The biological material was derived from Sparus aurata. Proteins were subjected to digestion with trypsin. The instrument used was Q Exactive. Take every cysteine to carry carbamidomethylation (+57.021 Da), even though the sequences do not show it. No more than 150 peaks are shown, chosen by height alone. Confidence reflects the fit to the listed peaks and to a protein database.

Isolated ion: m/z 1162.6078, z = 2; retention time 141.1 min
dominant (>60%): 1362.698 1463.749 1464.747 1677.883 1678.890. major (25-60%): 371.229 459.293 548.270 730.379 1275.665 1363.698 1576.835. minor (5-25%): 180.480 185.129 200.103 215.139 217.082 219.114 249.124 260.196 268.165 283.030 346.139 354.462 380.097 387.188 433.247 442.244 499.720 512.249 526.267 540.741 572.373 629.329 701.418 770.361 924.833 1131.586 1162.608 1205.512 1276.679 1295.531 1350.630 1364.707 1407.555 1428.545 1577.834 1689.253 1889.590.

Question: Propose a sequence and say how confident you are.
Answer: LAFTDVTLTSGNQFQELAQIK, 0.99

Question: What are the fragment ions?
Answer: 1463.75 y13; 1362.70 y12; 1678.89 y15 M+1; 1464.75 y13 M+1; 1677.88 y15; 1275.67 y11; 1576.84 y14; 459.29 y4; 730.38 b7-H2O; 548.27 b5; 1363.70 y12 M+1; 371.23 y3-NH3; 1276.68 y11 M+1; 217.08 int. TD; 1577.83 y14 M+1; 701.42 y6; 572.37 y5; 215.14 int. TL; 219.11 int. AF; 1364.71 y12 M+2; 260.20 y2; 1162.61 p++; 200.10 int. AQ; 433.25 b4; 629.33 b6-H2O; 185.13 b2; 249.12 int. FT